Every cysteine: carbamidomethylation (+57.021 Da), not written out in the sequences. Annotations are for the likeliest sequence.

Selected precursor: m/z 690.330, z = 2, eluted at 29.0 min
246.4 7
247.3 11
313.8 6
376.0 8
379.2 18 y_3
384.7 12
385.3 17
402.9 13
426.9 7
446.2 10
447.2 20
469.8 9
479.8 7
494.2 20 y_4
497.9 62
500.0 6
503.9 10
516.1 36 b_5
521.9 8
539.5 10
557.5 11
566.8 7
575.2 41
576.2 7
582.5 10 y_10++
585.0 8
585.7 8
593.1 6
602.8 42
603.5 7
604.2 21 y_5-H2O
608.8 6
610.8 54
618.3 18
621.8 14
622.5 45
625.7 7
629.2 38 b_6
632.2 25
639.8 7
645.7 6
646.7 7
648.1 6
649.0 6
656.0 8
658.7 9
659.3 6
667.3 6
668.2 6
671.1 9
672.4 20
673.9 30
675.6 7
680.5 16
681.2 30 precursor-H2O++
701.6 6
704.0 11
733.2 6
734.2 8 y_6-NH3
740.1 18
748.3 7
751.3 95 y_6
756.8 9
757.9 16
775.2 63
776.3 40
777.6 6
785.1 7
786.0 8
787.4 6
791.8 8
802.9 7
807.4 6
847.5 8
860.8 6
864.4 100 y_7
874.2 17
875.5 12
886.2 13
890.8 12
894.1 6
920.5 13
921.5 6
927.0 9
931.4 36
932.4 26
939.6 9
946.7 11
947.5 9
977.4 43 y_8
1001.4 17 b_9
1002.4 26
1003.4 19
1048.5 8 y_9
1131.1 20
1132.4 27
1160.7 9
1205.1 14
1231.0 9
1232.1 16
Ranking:
#1 ESDALLEQDGFR: 99%
Cleavages seen: 7 of 11
Protein's organism: Trichococcus patagoniensis

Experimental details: Organism of origin: Trichococcus patagoniensis. Recorded for this sample: strain: DSM 18806T; material: cells; treatment: growth at 0 °C; extract: French press lysate, in-gel tryptic digest; fraction: gel slice b. The proteins underwent trypsin digestion. The instrument in this experiment was LTQ Orbitrap; ions were fragmented by CID. Fragments were measured at unit resolution, so match them within 0.5 m/z.